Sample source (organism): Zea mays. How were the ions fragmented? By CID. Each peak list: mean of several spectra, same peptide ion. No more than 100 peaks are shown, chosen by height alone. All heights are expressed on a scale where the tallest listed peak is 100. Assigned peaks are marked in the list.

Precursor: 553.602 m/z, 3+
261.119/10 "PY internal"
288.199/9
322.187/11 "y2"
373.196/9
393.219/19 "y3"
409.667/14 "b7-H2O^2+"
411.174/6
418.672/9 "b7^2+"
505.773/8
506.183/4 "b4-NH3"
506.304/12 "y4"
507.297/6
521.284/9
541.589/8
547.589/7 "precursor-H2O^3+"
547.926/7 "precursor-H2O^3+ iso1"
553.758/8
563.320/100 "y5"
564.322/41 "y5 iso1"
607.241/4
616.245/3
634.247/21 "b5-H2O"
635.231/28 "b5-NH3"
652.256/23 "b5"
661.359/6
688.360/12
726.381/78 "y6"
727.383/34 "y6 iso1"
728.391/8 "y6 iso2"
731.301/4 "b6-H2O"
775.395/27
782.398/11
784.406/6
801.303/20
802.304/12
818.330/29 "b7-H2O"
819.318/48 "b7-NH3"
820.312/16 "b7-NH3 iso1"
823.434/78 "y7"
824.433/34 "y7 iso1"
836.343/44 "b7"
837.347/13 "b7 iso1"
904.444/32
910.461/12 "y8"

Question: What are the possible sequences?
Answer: QEQHEPSPYGLAFR
Estimated confidence: 99%